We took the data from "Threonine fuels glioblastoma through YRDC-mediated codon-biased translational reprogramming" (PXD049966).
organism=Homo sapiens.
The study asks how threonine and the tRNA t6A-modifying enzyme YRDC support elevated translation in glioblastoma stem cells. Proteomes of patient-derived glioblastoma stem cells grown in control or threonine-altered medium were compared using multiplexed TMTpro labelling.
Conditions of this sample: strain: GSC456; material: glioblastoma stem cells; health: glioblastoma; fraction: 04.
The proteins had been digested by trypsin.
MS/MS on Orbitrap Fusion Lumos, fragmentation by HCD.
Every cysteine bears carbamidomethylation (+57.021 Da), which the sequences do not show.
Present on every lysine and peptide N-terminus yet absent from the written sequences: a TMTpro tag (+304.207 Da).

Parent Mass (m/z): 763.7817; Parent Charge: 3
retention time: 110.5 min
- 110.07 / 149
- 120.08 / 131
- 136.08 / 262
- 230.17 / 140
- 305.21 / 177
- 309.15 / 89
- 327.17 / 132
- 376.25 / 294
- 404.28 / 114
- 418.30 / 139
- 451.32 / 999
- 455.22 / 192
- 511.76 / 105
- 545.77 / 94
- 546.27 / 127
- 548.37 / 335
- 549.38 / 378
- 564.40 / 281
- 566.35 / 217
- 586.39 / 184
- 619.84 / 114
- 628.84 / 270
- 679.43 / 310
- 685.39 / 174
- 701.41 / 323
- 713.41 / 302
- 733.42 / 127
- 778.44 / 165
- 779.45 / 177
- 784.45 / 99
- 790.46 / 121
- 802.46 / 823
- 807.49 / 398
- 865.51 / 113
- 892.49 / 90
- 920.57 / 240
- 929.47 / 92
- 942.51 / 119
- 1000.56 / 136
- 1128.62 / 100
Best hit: APIDTPTQQLIQDIK 99%
Modified residues: only the fixed ones
Formula: C90[13C]14H175N21[15N]4O31
Precursor mass error: -0.2 ppm
Intensity explained: 55%
Organism: Homo sapiens
Ion assignments: whole tag at 305.21, PTQ-H2O internal at 309.15, PTQ internal at 327.17, b1 at 376.25, y1 at 451.32, PTQQ internal at 455.22, y2 at 564.40, b3 at 586.39, y3 at 679.43, b4 at 701.41, b5-H2O at 784.45, y4-NH3 at 790.46, b5 at 802.46, y4 at 807.49, y5 at 920.57, b7 at 1000.56, b8 at 1128.62